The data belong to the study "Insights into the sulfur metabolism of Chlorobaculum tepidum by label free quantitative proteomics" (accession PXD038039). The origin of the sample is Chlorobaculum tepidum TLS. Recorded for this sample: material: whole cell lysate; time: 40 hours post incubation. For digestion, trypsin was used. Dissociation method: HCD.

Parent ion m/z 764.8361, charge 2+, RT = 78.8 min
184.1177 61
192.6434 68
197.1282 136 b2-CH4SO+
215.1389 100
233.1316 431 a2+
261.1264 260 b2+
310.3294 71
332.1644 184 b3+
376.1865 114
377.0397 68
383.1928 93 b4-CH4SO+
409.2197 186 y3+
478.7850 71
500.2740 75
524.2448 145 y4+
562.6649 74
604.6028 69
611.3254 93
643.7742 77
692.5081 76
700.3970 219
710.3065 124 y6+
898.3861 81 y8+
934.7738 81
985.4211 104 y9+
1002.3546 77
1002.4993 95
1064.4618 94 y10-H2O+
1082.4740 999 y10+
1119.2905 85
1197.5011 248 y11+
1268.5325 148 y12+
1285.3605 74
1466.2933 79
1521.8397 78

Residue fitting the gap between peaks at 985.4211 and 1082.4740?
The interval measures 97.0529 and matches proline (P), residue mass 97.0528.

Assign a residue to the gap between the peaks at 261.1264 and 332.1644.
The gap equals 71.0380 and corresponds to alanine (A), which has a residue mass of 71.0371.

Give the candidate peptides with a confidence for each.
M[+15.9949]LADPSSTADDFSR
Posterior probability: 0.99
Close rivals: n/a

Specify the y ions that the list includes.
y3, y4, y6, y8, y9, y10, y11 and y12.

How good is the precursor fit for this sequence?
m/z calculated: 764.8328. Resulting error: +4.3 ppm.

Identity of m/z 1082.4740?
The peak at m/z 1082.4740 belongs to y10+, i.e. the last 10 residues (PSSTADDFSR), charge 1+.